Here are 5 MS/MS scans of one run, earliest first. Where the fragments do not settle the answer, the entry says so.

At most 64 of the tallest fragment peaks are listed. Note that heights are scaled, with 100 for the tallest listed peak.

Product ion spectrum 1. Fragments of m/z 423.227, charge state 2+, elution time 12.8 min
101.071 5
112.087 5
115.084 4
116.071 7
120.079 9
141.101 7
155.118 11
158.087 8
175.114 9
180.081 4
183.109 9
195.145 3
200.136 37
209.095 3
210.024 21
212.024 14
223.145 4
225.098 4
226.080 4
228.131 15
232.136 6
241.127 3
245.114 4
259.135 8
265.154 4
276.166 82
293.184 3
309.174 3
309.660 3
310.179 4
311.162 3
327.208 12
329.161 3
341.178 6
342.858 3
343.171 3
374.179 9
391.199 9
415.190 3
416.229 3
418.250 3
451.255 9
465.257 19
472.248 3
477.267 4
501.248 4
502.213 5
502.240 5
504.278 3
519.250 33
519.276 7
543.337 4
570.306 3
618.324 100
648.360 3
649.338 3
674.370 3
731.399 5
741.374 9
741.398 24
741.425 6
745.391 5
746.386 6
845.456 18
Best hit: NLVQDTR 0.95
Backbone bonds with an ion: 5 of 6; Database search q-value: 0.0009; Neutral mass: 844.439 Da
Assigned peaks: Imm-Q = 101.071; Imm-R-NH3 = 112.087; a2 = 200.136; b2 = 228.131; y2-NH3 = 259.135; y2 = 276.166; y5++ = 309.660; b3-NH3 = 310.179; b3 = 327.208; y3 = 391.199; y4-H2O = 501.248; y4 = 519.250; y5 = 618.324; y6 = 731.399

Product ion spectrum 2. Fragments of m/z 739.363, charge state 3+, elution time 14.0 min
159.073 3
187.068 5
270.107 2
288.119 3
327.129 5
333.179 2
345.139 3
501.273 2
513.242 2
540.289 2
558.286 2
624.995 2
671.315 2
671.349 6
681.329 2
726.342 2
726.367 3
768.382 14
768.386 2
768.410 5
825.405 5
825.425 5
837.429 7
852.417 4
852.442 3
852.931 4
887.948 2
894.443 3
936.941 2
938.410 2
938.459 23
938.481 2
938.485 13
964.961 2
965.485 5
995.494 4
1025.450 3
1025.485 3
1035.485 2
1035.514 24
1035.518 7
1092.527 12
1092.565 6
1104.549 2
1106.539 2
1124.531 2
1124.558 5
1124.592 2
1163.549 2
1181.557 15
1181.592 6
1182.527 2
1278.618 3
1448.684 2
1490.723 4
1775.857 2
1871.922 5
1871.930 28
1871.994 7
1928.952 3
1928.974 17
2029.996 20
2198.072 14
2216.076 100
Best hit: unassigned
Neutral mass: 2215.067 Da

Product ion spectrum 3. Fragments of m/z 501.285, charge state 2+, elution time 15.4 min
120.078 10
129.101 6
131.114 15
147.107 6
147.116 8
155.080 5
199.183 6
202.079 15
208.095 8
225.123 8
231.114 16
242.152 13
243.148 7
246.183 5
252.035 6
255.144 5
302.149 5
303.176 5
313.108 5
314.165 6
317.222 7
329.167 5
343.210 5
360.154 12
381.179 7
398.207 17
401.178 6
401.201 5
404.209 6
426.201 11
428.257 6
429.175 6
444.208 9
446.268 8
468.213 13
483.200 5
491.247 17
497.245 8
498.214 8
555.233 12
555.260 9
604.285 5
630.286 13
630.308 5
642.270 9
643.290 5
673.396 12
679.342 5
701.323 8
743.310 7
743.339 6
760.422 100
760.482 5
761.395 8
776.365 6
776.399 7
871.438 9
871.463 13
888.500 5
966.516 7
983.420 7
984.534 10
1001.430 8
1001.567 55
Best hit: LQSNIEAVK 0.85
Backbone bonds with an ion: 6 of 8; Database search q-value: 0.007; Neutral mass: 1000.555 Da
Assigned peaks: y1 = 147.116; b2-NH3 = 225.123; b2 = 242.152; y2 = 246.183; y3 = 317.222; b4-NH3 = 426.201; y4-H2O = 428.257; y4 = 446.268; y6 = 673.396; y7 = 760.422; y8-NH3 = 871.463; precursor = 1001.567

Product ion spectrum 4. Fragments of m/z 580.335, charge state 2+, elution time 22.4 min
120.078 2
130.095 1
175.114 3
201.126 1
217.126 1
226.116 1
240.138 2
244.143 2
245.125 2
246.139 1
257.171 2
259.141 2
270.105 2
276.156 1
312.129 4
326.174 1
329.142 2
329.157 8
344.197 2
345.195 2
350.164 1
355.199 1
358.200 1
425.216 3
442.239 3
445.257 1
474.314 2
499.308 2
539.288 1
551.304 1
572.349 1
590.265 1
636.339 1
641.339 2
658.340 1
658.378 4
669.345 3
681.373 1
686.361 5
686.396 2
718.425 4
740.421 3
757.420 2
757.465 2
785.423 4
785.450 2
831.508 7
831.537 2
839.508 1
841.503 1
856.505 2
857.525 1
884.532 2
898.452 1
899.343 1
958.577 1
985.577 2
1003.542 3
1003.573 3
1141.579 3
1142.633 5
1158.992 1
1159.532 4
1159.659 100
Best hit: RGDLPFVVTR 0.99
Backbone bonds with an ion: 6 of 9; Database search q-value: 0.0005; Neutral mass: 1158.655 Da
Assigned peaks: y2-NH3 = 259.141; b3-NH3 = 312.129; b3 = 329.157; b4-NH3 = 425.216; b4 = 442.239; b5 = 539.288; b6-NH3 = 669.345; b6 = 686.361; y6 = 718.425; b7 = 785.423; y7 = 831.508; y9 = 1003.542; precursor = 1159.659

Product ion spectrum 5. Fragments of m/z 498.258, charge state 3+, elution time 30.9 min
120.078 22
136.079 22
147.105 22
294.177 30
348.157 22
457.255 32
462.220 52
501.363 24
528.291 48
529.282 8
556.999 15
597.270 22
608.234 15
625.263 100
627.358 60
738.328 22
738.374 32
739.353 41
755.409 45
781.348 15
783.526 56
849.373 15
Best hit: SPYNYLQVAYFK 0.99
Backbone bonds with an ion: 6 of 11; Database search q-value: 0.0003; Neutral mass: 1491.752 Da
Assigned peaks: y2 = 294.177; b3 = 348.157; y4 = 528.291; a5 = 597.270; b5-NH3 = 608.234; b5 = 625.263; y5 = 627.358; y6-NH3 = 738.374; y6 = 755.409; b7-NH3 = 849.373

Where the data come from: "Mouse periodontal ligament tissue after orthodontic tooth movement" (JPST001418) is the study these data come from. Sample origin: Mus musculus. Recorded for this sample: strain: C57BL/6J; material: periodontal ligament, distal side (tension); treatment: orthodontic tooth movement (Ni-Ti coil spring, 25 gf); time: 14 days. Protein digestion was performed with trypsin. Measurements were performed with TripleTOF 5600 as the instrument.